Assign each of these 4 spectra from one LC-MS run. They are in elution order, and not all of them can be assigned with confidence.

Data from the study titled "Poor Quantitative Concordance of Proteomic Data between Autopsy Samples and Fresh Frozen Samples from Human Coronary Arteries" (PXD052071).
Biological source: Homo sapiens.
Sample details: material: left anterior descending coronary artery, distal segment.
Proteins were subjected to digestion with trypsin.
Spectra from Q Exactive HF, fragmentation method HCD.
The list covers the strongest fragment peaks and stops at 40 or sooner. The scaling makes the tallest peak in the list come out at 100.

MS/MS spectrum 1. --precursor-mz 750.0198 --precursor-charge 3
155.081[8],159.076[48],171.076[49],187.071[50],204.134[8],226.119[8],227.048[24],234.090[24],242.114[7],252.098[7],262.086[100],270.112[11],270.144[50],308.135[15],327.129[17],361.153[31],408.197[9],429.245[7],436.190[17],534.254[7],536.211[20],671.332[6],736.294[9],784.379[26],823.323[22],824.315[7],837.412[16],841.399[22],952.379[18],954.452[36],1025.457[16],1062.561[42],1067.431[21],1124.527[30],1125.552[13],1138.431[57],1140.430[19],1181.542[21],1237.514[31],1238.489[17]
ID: GETGPAGRP[Oxidation]GEVGP[Oxidation]P[Oxidation]GP[Oxidation]P[Oxidation]GPAGEK
Probability: 0.35
Also possible: anything else 0.65
Peak labels: {"a2+": 159.08, "b2+": 187.07, "int GPA": 226.12, "int VGP[Oxidation]": 270.14, "b4-H2O+": 327.13, "y11++": 534.25, "y7+": 671.33, "y8+": 784.38, "y9+": 841.40, "y10+": 954.45, "b11+": 1025.46, "b12+": 1124.53, "b13+": 1181.54}

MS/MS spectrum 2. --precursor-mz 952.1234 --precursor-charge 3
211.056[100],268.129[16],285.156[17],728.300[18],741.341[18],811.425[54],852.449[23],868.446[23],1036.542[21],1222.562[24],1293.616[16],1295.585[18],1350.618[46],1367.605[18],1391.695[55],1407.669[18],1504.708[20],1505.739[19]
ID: GAP[Oxidation]GEKGEGGPP[Oxidation]GVAGPP[Oxidation]GGSGPAGP[Oxidation]P[Oxidation]GPQGVK
Probability: 0.15
Also possible: GAP[Oxidation]GEKGEGGPP[Oxidation]GVAGPP[Oxidation]GGSGPAGPP[Oxidation]GP[Oxidation]QGVK 0.15; anything else 0.70
Peak labels (top candidate): {"int GPP[Oxidation]": 268.13, "int QGV": 285.16, "y8+": 811.43, "y9+": 868.45, "y11+": 1036.54, "b14+": 1222.56, "b16+": 1350.62, "y16+": 1407.67}

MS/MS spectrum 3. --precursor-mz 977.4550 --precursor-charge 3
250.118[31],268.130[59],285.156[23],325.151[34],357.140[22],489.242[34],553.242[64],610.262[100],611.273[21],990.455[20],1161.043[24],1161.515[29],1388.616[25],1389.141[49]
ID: GPP[Oxidation]GPMGP[Oxidation]PGLAGPP[Oxidation]GESGREGAP[Oxidation]GAEGSP[Oxidation]GR
Probability: 0.10
Also possible: GPP[Oxidation]GPMGPP[Oxidation]GLAGP[Oxidation]P[Oxidation]GESGREGAPGAEGSP[Oxidation]GR 0.10; GPP[Oxidation]GPMGPPGLAGP[Oxidation]P[Oxidation]GESGREGAP[Oxidation]GAEGSP[Oxidation]GR 0.10; GPP[Oxidation]GPMGP[Oxidation]P[Oxidation]GLAGPP[Oxidation]GESGREGAPGAEGSP[Oxidation]GR 0.10; anything else 0.60
Peak labels (top candidate): {"b3-H2O+": 250.12, "b3+": 268.13, "b4+": 325.15, "y5+": 489.24, "b6+": 553.24, "b7+": 610.26, "b11+": 990.46, "y25++": 1161.04, "y30++": 1388.62}

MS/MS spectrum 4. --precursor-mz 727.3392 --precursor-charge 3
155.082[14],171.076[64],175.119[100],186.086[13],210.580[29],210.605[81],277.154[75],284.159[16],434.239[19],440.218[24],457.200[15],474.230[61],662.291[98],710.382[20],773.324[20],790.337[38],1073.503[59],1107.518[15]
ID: GAAGPP[Oxidation]GP[Oxidation]P[Oxidation]GAAGTP[Oxidation]GLQGMP[Oxidation]GER
Probability: 0.20
Also possible: GAAGP[Oxidation]P[Oxidation]GPP[Oxidation]GAAGTP[Oxidation]GLQGMP[Oxidation]GER 0.20; anything else 0.60
Peak labels (top candidate): {"int GP": 155.08, "int P[Oxidation]G": 171.08, "y1+": 175.12, "int QG": 186.09, "int P[Oxidation]GL": 284.16, "y4-NH3+": 457.20, "y4+": 474.23, "y6+": 662.29, "y7-NH3+": 773.32, "y10+": 1073.50}